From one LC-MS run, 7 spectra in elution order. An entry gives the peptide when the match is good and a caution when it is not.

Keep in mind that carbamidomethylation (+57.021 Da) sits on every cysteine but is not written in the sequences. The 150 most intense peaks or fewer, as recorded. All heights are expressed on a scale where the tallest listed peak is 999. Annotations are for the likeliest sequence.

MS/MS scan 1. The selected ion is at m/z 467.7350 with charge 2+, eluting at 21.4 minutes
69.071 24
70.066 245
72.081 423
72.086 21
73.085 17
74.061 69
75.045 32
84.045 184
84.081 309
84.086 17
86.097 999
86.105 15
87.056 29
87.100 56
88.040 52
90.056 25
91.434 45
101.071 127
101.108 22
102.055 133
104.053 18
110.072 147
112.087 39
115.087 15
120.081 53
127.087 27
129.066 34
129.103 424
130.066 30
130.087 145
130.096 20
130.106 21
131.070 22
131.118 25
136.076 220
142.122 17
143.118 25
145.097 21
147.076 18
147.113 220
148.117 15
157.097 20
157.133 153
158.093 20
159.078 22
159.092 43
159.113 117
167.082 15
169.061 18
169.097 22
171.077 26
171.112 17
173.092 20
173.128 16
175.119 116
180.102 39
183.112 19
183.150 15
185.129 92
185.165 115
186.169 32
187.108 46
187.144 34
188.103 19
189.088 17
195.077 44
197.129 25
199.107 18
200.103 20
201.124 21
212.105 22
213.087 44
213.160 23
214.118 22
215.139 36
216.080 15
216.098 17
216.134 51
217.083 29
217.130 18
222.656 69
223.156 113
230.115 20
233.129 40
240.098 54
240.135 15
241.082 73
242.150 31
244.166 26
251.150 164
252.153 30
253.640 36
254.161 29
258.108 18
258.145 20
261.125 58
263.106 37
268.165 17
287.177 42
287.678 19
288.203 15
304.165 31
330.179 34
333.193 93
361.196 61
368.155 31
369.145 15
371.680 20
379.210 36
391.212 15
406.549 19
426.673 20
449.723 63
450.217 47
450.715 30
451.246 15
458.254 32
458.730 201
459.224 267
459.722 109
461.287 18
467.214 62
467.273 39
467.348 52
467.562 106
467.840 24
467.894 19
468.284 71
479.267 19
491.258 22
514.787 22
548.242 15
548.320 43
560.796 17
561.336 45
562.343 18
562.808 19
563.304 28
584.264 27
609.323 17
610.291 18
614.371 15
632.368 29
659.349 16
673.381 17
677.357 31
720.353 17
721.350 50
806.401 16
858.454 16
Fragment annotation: y1 +K at 147.113, y2 +W at 333.193, y3 +K at 461.287, y4 +S at 548.320, y5 +E at 677.357, y6 +E at 806.401, b2 +QE at 258.108, y1-H2O at 129.103, y1-NH3 at 130.087, y5-H2O at 659.349, y5-H2O(2+) at 330.179, b2-H2O at 240.098, b2-NH3 at 241.082, b3-H2O at 369.145, b5-H2O at 584.264, a1 at 101.071, a2 at 230.115, parent-H2O(2+) at 458.730, parent-NH3(2+) at 459.224, Imm-E-H2O at 84.045, Imm-K-NH3 at 84.081, Imm-K at 101.108, Imm-E at 102.055, Imm-W at 159.092, y1 13C at 148.117, parent-NH3(2+) 13C at 459.722
Leading candidate: QEESKWK
Posterior probability: 45%

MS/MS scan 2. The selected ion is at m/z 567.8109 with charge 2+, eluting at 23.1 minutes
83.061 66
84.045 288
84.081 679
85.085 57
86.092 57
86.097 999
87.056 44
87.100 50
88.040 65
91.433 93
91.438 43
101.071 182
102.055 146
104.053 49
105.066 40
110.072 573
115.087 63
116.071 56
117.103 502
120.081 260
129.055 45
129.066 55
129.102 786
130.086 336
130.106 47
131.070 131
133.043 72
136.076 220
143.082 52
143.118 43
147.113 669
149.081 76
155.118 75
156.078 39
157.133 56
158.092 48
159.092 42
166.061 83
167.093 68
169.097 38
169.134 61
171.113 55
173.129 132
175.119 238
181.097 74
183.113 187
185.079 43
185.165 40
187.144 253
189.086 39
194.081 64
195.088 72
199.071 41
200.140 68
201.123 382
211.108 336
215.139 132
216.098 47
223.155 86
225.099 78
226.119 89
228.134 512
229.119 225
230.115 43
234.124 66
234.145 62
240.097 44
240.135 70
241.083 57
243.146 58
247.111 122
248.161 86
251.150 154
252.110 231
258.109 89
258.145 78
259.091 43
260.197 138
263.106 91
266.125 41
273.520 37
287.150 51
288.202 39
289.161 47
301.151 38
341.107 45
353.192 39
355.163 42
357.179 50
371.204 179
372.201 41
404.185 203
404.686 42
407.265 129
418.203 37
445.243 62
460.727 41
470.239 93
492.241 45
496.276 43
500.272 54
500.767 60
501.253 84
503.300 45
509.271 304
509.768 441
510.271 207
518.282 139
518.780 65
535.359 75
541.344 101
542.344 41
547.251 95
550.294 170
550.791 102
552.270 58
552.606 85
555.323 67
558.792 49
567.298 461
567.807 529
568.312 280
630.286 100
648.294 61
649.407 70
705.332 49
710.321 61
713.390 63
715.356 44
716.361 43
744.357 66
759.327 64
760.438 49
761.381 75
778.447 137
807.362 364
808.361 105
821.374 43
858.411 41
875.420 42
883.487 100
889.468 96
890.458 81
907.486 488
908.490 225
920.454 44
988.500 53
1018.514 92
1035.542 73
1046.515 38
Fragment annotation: y1 +K at 147.113, y2 +L at 260.197, y3 +F at 407.265, y4 +K at 535.359, y5 +N at 649.407, y6 +E at 778.447, y7 +E at 907.486, y8 +Q at 1035.542, y8(2+) at 518.282, b2 +VQ at 228.134, b3 +E at 357.179, b7 at 875.420, b8 +L at 988.500, y1-H2O at 129.102, y1-NH3 at 130.086, y6-H2O at 760.438, y7-H2O at 889.468, y7-NH3 at 890.458, y7-H2O(2+) at 445.243, y8-NH3 at 1018.514, y8-H2O(2+) at 509.271, y8-NH3(2+) at 509.768, b2-NH3 at 211.108, b7-NH3 at 858.411, a2 at 200.140, parent(2+) at 567.807, int. NKFL at 503.300, Imm-E-H2O at 84.045, Imm-K-NH3 at 84.081, Imm-L/I at 86.097, Imm-N at 87.056, Imm-Q at 101.071, Imm-E at 102.055, Imm-F at 120.081, Imm-K-NH3 13C at 85.085, Imm-L/I 13C at 87.100, y1-H2O 13C at 130.106, y8-NH3(2+) 13C at 510.271, y8(2+) 13C at 518.780, parent(2+) 13C at 568.312, y7 13C at 908.490
Leading candidate: VQEENKFLK
Posterior probability: 99%
Precursor mass error: -0.7 ppm | Share of listed intensity explained: 48% | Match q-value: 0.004 | Cleavage: one end was not made by the enzyme

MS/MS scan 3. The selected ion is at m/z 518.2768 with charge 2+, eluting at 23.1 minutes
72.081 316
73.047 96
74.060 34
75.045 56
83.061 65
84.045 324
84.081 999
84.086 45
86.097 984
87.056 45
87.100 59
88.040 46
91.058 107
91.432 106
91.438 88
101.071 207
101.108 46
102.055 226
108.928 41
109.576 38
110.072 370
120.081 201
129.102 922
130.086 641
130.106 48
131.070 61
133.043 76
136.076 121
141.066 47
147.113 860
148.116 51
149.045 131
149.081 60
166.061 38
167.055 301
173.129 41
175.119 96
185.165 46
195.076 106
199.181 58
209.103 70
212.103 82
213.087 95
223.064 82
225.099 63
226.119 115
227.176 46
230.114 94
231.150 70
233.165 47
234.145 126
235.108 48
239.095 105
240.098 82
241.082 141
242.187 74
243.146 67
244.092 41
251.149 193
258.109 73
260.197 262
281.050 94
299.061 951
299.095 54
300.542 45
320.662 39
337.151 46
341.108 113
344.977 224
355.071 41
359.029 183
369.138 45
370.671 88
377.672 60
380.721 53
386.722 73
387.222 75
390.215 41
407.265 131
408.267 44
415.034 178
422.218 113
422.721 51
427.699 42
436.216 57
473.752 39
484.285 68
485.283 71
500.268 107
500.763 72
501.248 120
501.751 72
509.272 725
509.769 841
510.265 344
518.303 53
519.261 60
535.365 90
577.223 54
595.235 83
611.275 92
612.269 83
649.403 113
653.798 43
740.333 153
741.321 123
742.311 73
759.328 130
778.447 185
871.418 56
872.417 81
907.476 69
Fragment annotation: y1 +K at 147.113, y2 +L at 260.197, y3 +F at 407.265, y4 +K at 535.365, y5 +N at 649.403, y6 +E at 778.447, b2 +QE at 258.109, y1-H2O at 129.102, y1-NH3 at 130.086, y2-H2O at 242.187, y6-H2O(2+) at 380.721, b2-NH3 at 241.082, b3-H2O at 369.138, b5-H2O at 611.275, b6-NH3 at 759.328, b7-NH3 at 872.417, b7-H2O(2+) at 436.216, a1 at 101.071, a2 at 230.114, parent-H2O(2+) at 509.272, parent-NH3(2+) at 509.769, int. NKF at 390.215, Imm-E-H2O at 84.045, Imm-K-NH3 at 84.081, Imm-L/I at 86.097, Imm-N at 87.056, Imm-K at 101.108, Imm-E at 102.055, Imm-F at 120.081, Imm-L/I 13C at 87.100, y1-H2O 13C at 130.106, y1 13C at 148.116, y3 13C at 408.267
Leading candidate: QEENKFLK
Posterior probability: 99%
Precursor mass error: -0.6 ppm | Share of listed intensity explained: 52% | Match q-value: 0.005 | Cleavage: one end was not made by the enzyme

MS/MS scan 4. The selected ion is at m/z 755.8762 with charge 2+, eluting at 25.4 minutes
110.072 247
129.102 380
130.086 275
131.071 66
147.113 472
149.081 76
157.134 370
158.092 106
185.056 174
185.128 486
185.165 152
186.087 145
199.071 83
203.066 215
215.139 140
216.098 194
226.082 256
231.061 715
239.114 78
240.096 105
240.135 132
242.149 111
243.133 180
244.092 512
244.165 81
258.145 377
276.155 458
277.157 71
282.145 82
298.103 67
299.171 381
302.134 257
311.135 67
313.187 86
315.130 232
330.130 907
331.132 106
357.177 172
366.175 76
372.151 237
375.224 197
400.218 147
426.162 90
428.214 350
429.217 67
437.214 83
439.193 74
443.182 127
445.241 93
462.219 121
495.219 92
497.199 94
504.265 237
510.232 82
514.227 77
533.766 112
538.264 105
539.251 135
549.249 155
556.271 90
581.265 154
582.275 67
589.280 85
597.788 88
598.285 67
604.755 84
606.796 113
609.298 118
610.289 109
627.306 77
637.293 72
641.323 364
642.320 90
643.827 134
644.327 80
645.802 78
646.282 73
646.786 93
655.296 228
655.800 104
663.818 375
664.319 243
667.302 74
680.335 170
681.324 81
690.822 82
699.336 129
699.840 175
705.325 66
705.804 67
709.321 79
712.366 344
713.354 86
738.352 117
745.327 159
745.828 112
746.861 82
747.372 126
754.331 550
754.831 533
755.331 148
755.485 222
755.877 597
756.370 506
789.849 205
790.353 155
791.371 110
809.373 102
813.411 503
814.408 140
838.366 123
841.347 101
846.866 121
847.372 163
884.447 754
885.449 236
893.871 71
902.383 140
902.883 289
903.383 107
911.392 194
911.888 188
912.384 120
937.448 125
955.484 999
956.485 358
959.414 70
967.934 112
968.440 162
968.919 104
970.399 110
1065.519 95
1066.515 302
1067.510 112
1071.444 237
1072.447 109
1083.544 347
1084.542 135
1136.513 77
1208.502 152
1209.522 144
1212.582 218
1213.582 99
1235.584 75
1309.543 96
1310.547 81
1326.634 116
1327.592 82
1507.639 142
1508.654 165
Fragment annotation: y1 +K at 147.113, y2 +E at 276.155, y3 +V at 375.224, y4 +E at 504.265, y5 +H at 641.323, y6 +A at 712.366, y7 +T at 813.411, y8 +A at 884.447, y9 +A at 955.484, y10 +Q at 1083.544, y11 +E at 1212.582, y11(2+) at 606.796, y12 +N at 1326.634, y12(2+) at 663.818, y13(2+) +A at 699.336, b2 +LA at 185.128, b3 +N at 299.171, b4 +E at 428.214, b5 +Q at 556.271, b6 +A at 627.306, y1-H2O at 129.102, y1-NH3 at 130.086, y2-H2O at 258.145, y10-NH3 at 1066.515, y10-NH3(2+) at 533.766, y11-H2O(2+) at 597.788, y13-NH3(2+) at 690.822, b3-NH3 at 282.145, b5-H2O at 538.264, b5-NH3 at 539.251, b6-H2O at 609.298, b6-NH3 at 610.289, b7-H2O at 680.335, b7-NH3 at 681.324, a2 at 157.134, a4 at 400.218, parent-NH3(2+) at 747.372, parent(2+) at 755.877, int. AN-CO at 158.092, int. AN at 186.087, int. NE-CO at 216.098, int. NE-H2O at 226.082, int. NE at 244.092, int. ANE at 315.130, int. HEV at 366.175, int. NEQ at 372.151, int. AHEV at 437.214, int. TAHE at 439.193, int. HEVE at 495.219, Imm-H at 110.072, y2 13C at 277.157, b4 13C at 429.217, y11-H2O(2+) 13C at 598.285, y12(2+) 13C at 664.319, y13(2+) 13C at 699.840, y7 13C at 814.408, y8 13C at 885.449, y9 13C at 956.485, y10-NH3 13C at 1067.510, y10 13C at 1084.542, y11 13C at 1213.582
Leading candidate: LANEQAATAHEVEK
Posterior probability: 99%
Precursor mass error: -3.0 ppm | Share of listed intensity explained: 52% | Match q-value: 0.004 | Cleavage: one end was not made by the enzyme

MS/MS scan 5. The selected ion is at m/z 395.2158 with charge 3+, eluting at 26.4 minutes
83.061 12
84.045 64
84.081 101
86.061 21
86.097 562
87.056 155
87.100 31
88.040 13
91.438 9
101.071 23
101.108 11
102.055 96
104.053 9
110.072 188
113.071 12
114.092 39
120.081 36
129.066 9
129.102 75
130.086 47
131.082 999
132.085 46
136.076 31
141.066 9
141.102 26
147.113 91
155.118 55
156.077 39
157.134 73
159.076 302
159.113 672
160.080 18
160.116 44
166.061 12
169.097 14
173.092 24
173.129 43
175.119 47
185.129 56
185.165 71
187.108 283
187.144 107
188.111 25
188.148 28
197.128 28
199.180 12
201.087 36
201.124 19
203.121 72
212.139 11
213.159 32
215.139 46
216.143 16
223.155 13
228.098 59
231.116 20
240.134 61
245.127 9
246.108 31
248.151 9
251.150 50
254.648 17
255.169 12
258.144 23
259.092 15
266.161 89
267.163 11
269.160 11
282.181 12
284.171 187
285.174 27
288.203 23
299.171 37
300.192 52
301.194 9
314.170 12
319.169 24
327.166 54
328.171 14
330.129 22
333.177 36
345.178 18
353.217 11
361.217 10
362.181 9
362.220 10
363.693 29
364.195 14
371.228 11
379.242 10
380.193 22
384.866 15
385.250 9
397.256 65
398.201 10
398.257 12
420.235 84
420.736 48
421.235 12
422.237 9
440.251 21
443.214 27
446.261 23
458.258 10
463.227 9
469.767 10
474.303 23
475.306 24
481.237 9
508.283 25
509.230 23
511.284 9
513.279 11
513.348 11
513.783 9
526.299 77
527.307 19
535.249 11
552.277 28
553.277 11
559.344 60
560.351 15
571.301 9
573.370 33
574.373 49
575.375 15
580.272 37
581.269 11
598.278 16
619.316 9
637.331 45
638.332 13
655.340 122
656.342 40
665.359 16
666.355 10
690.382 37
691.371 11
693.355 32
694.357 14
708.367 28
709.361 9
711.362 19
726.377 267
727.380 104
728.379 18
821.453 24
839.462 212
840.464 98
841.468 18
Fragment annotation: y1 +K at 147.113, y2 +H at 284.171, y3 +L at 397.256, y4 +E at 526.299, y5 +E at 655.340, y6 +A at 726.377, y6(2+) at 363.693, y7 +L at 839.462, y7(2+) at 420.235, y8(2+) +V at 469.767, y9(2+) +S at 513.279, b2 +SA at 159.076, b3 +S at 246.108, b4 +V at 345.178, b5 +L at 458.258, y1-H2O at 129.102, y1-NH3 at 130.086, y2-H2O at 266.161, y3-H2O at 379.242, y4-H2O at 508.283, y4-H2O(2+) at 254.648, y5-H2O at 637.331, y5-H2O(2+) at 319.169, y6-H2O at 708.367, y7-H2O at 821.453, b2-H2O at 141.066, b3-H2O at 228.098, b4-H2O at 327.166, b5-H2O at 440.251, b6-H2O at 511.284, a2 at 131.082, int. LA-CO at 157.134, int. SV-CO at 159.113, int. SV-H2O at 169.097, int. AE-CO at 173.092, int. LA at 185.129, int. VL-CO at 185.165, int. SV at 187.108, int. AE at 201.087, int. VL at 213.159, int. LH-CO at 223.155, int. ASV-H2O at 240.134, int. LH at 251.150, int. ASV at 258.144, int. EE at 259.092, int. SVL-H2O at 282.181, int. SVL at 300.192, int. LAE at 314.170, int. AEE at 330.129, int. ELH-H2O at 362.181, int. ASVL at 371.228, int. ELH at 380.193, int. LAEE at 443.214, Imm-E-H2O at 84.045, Imm-K-NH3 at 84.081, Imm-L/I at 86.097, Imm-K at 101.108, Imm-E at 102.055, Imm-H at 110.072, Imm-L/I 13C at 87.100, a2 13C at 132.085, b2 13C at 160.080, int. SV-CO 13C at 160.116, int. SV 13C at 188.111, y2-H2O 13C at 267.163, y2 13C at 285.174, int. SVL 13C at 301.194, b4-H2O 13C at 328.171, y6(2+) 13C at 364.195, y3 13C at 398.257, y7(2+) 13C at 420.736, y7(2+) 13C2 at 421.235, y9(2+) 13C at 513.783, y5-H2O 13C at 638.332, y5 13C at 656.342, y6 13C at 727.380, y6 13C2 at 728.379, y7 13C at 840.464, y7 13C2 at 841.468
Leading candidate: SASVLAEELHK
Posterior probability: 99%
Precursor mass error: +0.9 ppm | Share of listed intensity explained: 78% | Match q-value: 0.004 | Cleavage: one end was not made by the enzyme

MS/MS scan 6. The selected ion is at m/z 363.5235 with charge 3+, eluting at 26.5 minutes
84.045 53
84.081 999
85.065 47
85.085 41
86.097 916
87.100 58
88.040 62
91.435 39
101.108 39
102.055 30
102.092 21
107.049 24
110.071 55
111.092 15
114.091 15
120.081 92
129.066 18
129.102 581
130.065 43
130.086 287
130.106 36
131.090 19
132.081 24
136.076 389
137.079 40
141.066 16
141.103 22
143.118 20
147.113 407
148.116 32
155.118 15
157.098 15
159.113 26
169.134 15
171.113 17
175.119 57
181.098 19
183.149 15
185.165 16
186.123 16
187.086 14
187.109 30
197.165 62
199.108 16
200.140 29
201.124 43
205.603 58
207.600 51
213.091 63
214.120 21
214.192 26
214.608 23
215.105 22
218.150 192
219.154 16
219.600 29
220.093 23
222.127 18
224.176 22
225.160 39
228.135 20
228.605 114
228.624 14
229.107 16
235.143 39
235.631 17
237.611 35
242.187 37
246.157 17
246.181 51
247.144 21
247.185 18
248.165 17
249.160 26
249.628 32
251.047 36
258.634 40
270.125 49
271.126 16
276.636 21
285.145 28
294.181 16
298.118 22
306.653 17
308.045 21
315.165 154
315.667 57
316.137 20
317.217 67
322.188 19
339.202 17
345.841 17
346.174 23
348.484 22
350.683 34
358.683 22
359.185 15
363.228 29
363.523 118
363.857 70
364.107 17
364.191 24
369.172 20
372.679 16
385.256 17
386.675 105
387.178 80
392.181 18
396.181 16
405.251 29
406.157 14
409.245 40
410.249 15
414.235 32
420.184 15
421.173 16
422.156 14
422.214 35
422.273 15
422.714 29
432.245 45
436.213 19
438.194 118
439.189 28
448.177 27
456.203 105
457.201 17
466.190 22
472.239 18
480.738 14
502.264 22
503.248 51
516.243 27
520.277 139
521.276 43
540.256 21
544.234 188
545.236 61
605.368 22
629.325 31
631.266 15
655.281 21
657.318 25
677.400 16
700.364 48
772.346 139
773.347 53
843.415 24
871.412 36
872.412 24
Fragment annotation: y1 +K at 147.113, y2 +A at 218.150, y3 +V at 317.217, y3(2+) at 159.113, y4 +D(+23.96) at 456.203, y4(2+) at 228.605, y5(2+) +I at 285.145, y8(2+) +LYD at 480.738, b2 +KL at 242.187, b3 +Y at 405.251, b4 +D at 520.277, b6 +ID(+23.96) at 772.346, b6(2+) at 386.675, b7 +V at 871.412, b7(2+) at 436.213, y1-H2O at 129.102, y1-NH3 at 130.086, y2-H2O at 200.140, y2-NH3 at 201.124, y4-H2O at 438.194, y4-H2O(2+) at 219.600, y4-NH3(2+) at 220.093, y5-NH3(2+) at 276.636, b2-H2O at 224.176, b2-NH3 at 225.160, b4-H2O at 502.264, b4-NH3 at 503.248, a1 at 101.108, a2 at 214.192, a7 at 843.415, parent(3+) at 363.523, int. VA-CO at 143.118, int. VA at 171.113, int. LYD at 392.181, Imm-K-NH3 at 84.081, Imm-L/I at 86.097, Imm-D at 88.040, Imm-Y at 136.076, Imm-K-NH3 13C at 85.085, Imm-L/I 13C at 87.100, y1-H2O 13C at 130.106, y1-NH3 13C at 131.090, Imm-Y 13C at 137.079, y1 13C at 148.116, y2 13C at 219.154, y4(2+) 13C at 229.107, parent(3+) 13C at 363.857, parent(3+) 13C2 at 364.191, b6(2+) 13C at 387.178, b4 13C at 521.276, b6 13C at 773.347, b7 13C at 872.412
Leading candidate: KLYDIDVAK with an aluminium ion in place of three protons (+23.958 Da); the site is not settled
Posterior probability: 90%

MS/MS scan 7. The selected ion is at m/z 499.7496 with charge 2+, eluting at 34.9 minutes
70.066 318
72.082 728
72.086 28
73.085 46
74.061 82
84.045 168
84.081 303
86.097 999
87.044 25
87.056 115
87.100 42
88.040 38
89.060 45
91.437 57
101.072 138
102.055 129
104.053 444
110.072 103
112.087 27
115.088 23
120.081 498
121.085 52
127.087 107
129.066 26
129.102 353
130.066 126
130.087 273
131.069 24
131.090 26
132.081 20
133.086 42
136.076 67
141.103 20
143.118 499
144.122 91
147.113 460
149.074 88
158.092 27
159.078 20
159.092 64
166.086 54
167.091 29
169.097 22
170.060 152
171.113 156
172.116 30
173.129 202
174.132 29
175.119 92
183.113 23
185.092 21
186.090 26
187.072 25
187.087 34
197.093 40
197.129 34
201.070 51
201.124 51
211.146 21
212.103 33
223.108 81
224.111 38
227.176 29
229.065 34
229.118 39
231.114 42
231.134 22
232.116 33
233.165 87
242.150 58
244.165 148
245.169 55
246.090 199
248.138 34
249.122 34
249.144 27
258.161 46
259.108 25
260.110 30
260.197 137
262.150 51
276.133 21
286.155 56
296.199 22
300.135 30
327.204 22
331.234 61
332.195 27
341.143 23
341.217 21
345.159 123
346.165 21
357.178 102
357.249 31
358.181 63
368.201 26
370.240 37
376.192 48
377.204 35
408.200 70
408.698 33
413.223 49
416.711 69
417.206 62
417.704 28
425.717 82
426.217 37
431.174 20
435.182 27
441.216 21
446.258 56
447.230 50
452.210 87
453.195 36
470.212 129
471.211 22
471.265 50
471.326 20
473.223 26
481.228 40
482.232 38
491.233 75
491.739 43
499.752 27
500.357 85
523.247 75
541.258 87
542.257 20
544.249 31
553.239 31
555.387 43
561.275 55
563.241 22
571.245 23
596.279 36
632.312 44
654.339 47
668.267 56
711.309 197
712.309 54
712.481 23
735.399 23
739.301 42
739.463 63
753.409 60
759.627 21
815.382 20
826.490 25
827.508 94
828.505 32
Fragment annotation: y1 +K at 147.113, y2 +L at 260.197, y3 +A at 331.234, y4 +D(+23.96) at 470.212, y5 +A at 541.258, y6 +L at 654.339, y7 +V at 753.409, y7(2+) at 377.204, b2 +MN at 246.090, b3 +V at 345.159, b6 +LAD(+23.96) at 668.267, b7 +A at 739.301, y1-H2O at 129.102, y1-NH3 at 130.087, y4-H2O at 452.210, y4-NH3 at 453.195, y5-H2O at 523.247, y7-H2O at 735.399, y7-H2O(2+) at 368.201, y8-NH3(2+) at 425.717, b2-NH3 at 229.065, b4-NH3 at 441.216, a7 at 711.309, parent-NH3(2+) at 491.233, parent(2+) at 499.752, int. NVL at 327.204, Imm-V at 72.082, Imm-K-NH3 at 84.081, Imm-L/I at 86.097, Imm-N at 87.056, Imm-M at 104.053, Imm-V 13C at 73.085, Imm-L/I 13C at 87.100, y1-NH3 13C at 131.090, b3 13C at 346.165, y8-NH3(2+) 13C at 426.217, y4 13C at 471.211, parent-NH3(2+) 13C at 491.739, y5 13C at 542.257, a7 13C at 712.309
Leading candidate: MNVLADALK plus an aluminium ion in place of three protons (+23.958 Da), site not determined
Posterior probability: 90%

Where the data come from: Organism(s): Mus musculus. Streptavidin bead pull-down of biotinylated proteins from TurboID-MFN2 expressing cells; LC-MS/MS on Q Exactive. Experimental condition: strain: B16F10; material: cells; genotype: stable expression of TurboID-MFN2; extract: streptavidin pull-down of biotinylated proteins. Proteolysis: trypsin. Fragmentation: HCD; instrument: Q Exactive.